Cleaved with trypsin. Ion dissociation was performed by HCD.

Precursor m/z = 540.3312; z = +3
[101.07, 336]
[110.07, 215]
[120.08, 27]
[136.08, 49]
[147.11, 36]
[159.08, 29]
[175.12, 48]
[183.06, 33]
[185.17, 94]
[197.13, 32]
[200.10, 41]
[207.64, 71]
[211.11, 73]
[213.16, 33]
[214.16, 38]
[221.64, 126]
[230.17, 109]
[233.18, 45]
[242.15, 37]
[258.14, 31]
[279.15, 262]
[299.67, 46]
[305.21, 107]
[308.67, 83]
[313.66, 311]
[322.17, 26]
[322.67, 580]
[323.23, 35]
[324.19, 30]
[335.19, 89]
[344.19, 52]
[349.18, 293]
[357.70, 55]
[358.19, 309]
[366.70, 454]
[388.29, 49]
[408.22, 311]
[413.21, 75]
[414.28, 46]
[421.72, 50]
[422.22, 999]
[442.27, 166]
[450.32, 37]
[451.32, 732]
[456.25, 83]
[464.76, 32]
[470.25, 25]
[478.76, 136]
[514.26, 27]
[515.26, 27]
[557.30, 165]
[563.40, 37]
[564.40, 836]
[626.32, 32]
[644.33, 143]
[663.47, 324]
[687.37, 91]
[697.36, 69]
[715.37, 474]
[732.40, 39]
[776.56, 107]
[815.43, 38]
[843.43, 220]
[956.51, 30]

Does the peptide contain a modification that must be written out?
Yes, this peptide has a TMTpro tag on the N-terminus and a TMTpro tag on K9.

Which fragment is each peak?
451.32 y1, 564.40 y2, 663.47 y3, 776.56 y4, 442.27 b1, 221.64 b1^2+, 557.30 b2, 279.15 b2^2+, 644.33 b3, 322.67 b3^2+, 715.37 b4, 358.19 b4^2+, 843.43 b5, 422.22 b5^2+, 956.51 b6, 478.76 b6^2+, 626.32 b3-18, 313.66 b3-18^2+, 697.36 b4-18, 349.18 b4-18^2+, 413.21 b5-18^2+, 470.25 b6-17^2+, 414.28 a1, 687.37 a4, 815.43 a5, 159.08 internal SA, 185.17 internal LV-28, 200.10 internal AQ, 213.16 internal LV, 214.16 internal QL-28, 242.15 internal QL, 101.07 immonium Q, 110.07 immonium H, 305.21 whole tag

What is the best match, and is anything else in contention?
(+304.21)-HDSAQLVLK(+304.21)
Est. probability: 99%
Also possible: -

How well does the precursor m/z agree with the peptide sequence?
+1.1 ppm, based on a calculated m/z of 540.3306.

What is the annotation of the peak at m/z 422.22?
The identity of the m/z 422.22 peak is b5^2+: the first 5 residues (HDSAQ), charge 2+.

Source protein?
Disintegrin and metalloproteinase domain-containing protein 9 (ADAM9, Q13443, Homo sapiens), residues 298 to 306.

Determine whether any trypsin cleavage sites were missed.
No.